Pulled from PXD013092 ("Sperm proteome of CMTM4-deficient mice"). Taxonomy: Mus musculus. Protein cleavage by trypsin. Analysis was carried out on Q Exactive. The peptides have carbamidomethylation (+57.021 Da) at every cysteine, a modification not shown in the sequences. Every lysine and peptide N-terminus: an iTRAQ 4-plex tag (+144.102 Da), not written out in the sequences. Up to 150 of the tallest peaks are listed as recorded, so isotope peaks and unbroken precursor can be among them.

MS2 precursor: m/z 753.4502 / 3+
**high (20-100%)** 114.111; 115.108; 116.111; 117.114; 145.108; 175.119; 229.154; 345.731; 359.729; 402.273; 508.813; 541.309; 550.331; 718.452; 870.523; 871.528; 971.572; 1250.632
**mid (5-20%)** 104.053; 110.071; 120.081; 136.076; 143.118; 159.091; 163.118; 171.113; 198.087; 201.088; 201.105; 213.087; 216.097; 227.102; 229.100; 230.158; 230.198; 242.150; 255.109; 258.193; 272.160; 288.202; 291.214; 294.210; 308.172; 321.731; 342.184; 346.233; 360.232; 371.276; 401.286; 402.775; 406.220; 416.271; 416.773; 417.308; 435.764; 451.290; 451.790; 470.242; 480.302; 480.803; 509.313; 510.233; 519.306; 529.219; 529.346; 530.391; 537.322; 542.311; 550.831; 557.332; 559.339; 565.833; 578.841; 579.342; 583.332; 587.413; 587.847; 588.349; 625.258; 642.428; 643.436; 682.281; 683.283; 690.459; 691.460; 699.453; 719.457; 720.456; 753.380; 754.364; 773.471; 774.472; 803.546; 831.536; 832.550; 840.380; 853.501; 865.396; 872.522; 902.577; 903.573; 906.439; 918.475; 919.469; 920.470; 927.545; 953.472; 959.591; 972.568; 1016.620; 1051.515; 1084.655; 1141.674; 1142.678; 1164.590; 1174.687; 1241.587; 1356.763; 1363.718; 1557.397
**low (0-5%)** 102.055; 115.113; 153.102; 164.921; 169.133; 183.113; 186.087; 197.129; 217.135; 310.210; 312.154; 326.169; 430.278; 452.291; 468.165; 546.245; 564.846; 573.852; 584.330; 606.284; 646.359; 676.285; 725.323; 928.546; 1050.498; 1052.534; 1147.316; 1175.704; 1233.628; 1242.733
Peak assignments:
104.053: imm M
114.111: tag reporter
115.108: tag reporter
115.113: tag reporter
116.111: tag reporter
117.114: tag reporter
143.118: internal LG-CO
145.108: whole tag
171.113: internal LG
175.119: y1
186.087: internal AGG
198.087: internal GGT-H2O
201.105: internal PM-CO
216.097: internal GGT
229.100: internal PM
242.150: internal LQ
272.160: internal TGI
288.202: y2
294.210: b3 2+
342.184: internal PML
359.729: b4 2+
360.232: b4 2+ M+1
401.286: y3
416.271: b5 2+
416.773: b5 2+ M+1
417.308: b1
435.764: y7 2+
451.790: b6 2+
452.291: b6 2+ M+1
470.242: internal PMLQ
480.302: b7 2+
480.803: b7 2+ M+1
508.813: b8 2+
509.313: b8 2+ M+1
529.346: y4
530.391: b2
550.331: b9-H2O 2+
550.831: b9-H2O 2+ M+1
559.339: b9 2+
578.841: b10-H2O 2+
579.342: b10-H2O 2+ M+1
583.332: internal PMLQL
587.413: b3
587.847: b10 2+
588.349: b10 2+ M+1
642.428: y5
643.436: y5 M+1
690.459: a4
691.460: a4 M+1
718.452: b4
719.457: b4 M+1
720.456: b4 M+2
773.471: y6
774.472: y6 M+1
803.546: a5
831.536: b5
853.501: y7-NH3
870.523: y7
871.528: y7 M+1
902.577: b6
903.573: b6 M+1
959.591: b7
971.572: y8
972.568: y8 M+1
1016.620: b8
1084.655: y9
1141.674: y10
1142.678: y10 M+1
1174.687: b10
1242.733: y11
1356.763: y13
ID: KLGMIAGGTGITPMLQLIR - 99%
Formula: C95[13C]6H180N26[15N]2O25S2 | Precursor mass error: +1.3 ppm | Explained intensity: 62% | Organism: Mus musculus | Neutral mass: 2257.329 Da